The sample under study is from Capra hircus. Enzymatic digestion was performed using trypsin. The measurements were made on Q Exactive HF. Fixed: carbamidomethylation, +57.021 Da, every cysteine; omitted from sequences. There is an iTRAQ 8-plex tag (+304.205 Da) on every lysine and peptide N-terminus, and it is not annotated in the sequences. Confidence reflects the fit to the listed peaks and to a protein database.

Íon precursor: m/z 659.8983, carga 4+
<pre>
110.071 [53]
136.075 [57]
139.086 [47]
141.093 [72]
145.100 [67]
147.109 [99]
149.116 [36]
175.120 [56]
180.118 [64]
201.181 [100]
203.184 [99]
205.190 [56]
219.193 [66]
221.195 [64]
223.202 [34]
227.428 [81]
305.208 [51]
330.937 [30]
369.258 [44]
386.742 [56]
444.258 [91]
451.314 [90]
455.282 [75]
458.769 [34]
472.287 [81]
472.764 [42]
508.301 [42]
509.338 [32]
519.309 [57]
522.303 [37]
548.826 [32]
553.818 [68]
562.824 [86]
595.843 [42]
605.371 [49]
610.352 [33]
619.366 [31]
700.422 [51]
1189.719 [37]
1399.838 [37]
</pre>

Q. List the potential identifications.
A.
* KGDGASLPIGDLKPVTR (confident)

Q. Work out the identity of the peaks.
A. 175.120: y1+, 472.287: y4+, 509.338: y6++, 1189.719: y8+, 1399.838: y10+, 700.422: y10++, 369.258: b1++, 455.282: b3++, 519.309: b5++, 562.824: b6++, 619.366: b7++, 553.818: b6-H2O++, 610.352: b7-H2O++

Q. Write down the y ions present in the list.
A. y1, y4, y6, y8 and y10.

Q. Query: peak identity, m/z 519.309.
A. m/z 519.309, ion b5++, the first 5 residues (KGDGA), charge 2+.

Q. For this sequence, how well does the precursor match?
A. The calculated value is m/z 659.9020, and the resulting error is -5.6 ppm.

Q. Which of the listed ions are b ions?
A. b1, b3, b5, b6 and b7.